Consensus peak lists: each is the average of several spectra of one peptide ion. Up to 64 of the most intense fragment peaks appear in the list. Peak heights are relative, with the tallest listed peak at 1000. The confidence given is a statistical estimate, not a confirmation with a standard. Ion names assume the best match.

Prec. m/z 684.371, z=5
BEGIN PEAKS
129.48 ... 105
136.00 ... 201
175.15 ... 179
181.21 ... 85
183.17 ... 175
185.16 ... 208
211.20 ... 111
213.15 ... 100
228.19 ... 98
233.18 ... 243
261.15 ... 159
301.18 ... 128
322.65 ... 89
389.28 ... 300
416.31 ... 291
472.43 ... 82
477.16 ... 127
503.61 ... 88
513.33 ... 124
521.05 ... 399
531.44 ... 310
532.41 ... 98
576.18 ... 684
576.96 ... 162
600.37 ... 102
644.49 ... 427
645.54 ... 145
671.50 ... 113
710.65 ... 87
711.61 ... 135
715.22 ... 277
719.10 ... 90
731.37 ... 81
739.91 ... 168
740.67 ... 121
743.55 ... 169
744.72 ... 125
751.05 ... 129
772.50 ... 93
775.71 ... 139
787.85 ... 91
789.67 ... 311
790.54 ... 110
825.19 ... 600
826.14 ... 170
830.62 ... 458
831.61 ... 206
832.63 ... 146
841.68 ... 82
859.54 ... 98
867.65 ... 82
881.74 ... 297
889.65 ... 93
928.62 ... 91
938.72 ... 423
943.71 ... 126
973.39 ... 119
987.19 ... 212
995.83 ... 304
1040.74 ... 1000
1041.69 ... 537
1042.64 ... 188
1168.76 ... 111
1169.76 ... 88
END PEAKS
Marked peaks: {"y1 +R": 175.15, "y3 +LK": 416.31, "y4 +D": 531.44, "y5 +I": 644.49, "y6 +V": 743.55, "y7 +S": 830.62, "y8 +L": 943.71, "y8++": 472.43, "y9 +P": 1040.74, "y9++": 521.05, "y10 +Q": 1168.76, "y12++ +PY": 715.22, "b2 +LV": 213.15, "b4 +YH": 513.33, "b5 +S": 600.37, "b6 +A": 671.50, "b7 +T": 772.50, "b8 +S": 859.54, "b14++": 711.61, "b15++ +G": 739.91, "b16++ +V": 789.67, "b18++ +AL": 881.74, "b19++ +N": 938.72, "b20++ +N": 995.83, "b9-H2O": 928.62, "a2": 185.16, "b17++ or y23+++": 825.19, "immonium Y": 136.00, "y4 isotope": 532.41, "y5 isotope": 645.54, "y7 isotope": 831.61, "y9 isotope": 1041.69, "y10 isotope": 1169.76}
Possible identities:
* LVYHSATSSAGPLHGVALNNPYQPLSVIDLKR | high
Modified residues: none
Chemical formula: C154H245N43O45
Theoretical neutral mass: 3416.8205 Da

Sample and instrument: The origin of the sample is Zea mays. Fragmentation was done with HCD. Expect fragment mass errors of up to 0.5 m/z.